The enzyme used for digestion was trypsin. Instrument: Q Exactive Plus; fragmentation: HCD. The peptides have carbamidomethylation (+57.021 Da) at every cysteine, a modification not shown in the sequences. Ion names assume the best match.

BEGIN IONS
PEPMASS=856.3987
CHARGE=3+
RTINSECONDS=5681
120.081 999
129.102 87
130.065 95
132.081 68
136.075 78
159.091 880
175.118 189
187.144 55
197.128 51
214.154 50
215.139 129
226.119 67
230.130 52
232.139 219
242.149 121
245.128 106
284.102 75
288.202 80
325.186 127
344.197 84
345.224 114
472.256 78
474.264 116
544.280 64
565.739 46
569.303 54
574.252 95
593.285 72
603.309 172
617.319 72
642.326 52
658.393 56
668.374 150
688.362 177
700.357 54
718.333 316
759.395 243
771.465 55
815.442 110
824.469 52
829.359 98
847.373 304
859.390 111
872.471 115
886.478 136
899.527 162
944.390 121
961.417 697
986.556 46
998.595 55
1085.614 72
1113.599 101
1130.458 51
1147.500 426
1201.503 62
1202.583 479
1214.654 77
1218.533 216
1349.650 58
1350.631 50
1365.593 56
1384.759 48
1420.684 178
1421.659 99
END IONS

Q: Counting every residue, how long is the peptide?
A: Residues: 22.

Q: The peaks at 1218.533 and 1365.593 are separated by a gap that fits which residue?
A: The match is phenylalanine (F): gap 147.060, residue mass 147.068.

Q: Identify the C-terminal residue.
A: Arginine [R].

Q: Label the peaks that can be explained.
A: 175.118 [y1]; 232.139 [y2]; 345.224 [y3]; 474.264 [y4]; 603.309 [y5]; 718.333 [y6]; 847.373 [y7]; 961.417 [y8]; 1147.500 [y9]; 574.252 [y9^2]; 1218.533 [y10]; 1365.593 [y11]; 245.128 [b2]; 344.197 [b3]; 569.303 [b5]; 668.374 [b6]; 815.442 [b7]; 886.478 [b8]; 1202.583 [b11]; 1349.650 [b12]; 1420.684 [b13]; 829.359 [y7-H2O]; 944.390 [y8-NH3]; 565.739 [y9-NH3^2]; 1201.503 [y10-NH3]; 197.128 [PV internal]; 226.119 [PQ internal]; 325.186 [VPQ internal]; 472.256 [PQVF internal]; 120.081 [imm F]; 159.091 [imm W]

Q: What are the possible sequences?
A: FPVPQVFANSDFAWNEDEELGR (prob. 99%)

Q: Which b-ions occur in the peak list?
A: b2, b3, b5, b6, b7, b8, b11, b12 and b13.

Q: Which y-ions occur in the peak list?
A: y1, y2, y3, y4, y5, y6, y7, y8, y9, y10 and y11.

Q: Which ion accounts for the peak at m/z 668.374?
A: m/z 668.374 represents b6, namely the first 6 residues (FPVPQV), charge 1+.